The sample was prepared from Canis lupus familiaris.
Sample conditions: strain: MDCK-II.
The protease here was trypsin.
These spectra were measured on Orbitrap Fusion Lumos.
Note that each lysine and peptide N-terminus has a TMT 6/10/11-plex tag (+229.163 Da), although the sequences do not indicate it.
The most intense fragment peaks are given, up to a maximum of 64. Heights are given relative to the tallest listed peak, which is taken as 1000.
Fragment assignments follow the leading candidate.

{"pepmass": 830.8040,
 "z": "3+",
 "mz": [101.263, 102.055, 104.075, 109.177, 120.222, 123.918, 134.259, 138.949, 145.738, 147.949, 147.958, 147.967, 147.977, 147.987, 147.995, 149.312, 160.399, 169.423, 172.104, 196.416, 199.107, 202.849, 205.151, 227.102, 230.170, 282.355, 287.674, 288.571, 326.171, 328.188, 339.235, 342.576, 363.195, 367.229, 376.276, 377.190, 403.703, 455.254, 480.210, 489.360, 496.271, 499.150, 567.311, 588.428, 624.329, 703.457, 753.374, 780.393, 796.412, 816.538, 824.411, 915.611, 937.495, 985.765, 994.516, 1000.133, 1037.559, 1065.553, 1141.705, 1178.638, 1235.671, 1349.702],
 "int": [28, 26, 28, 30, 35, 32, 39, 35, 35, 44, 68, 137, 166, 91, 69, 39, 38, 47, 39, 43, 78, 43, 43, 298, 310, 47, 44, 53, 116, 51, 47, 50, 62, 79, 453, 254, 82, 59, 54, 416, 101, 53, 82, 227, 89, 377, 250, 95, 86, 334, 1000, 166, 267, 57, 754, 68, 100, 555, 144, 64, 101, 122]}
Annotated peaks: y1 +K 376.276 | y2 +L 489.360 | y3 +V 588.428 | y4 +D 703.457 | y5 +L 816.538 | y6 +V 915.611 | y8 +PE 1141.705 | b1 +H 367.229 | b2 +E 496.271 | b3 +A 567.311 | b4 +G 624.329 | b5 +E 753.374 | b5(2+) 377.190 | b6 +A 824.411 | b7 +L 937.495 | b8 +G 994.516 | b9 +A 1065.553 | b10 +I 1178.638 | b12 +GN 1349.702 | b6-H2O(2+) 403.703 | a1 339.235 | a6 796.412 | a9 1037.559 | int(PE-CO) 199.107 | int(PE) 227.102 | int(PEV) 326.171 | int(VLD) 328.188 | Imm-E 102.055 | cleaved tag 230.170
Best hit: HEAGEALGAIGNPEVLDVLK
Posterior probability: 0.99
Precursor mass error: +0.3 ppm
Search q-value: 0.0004
Protein: Deoxyhypusine hydroxylase (DOHH, A0A8C0RE17)
Location: 89-108
Protein's organism: Canis lupus
Neutral mass: 2489.390 Da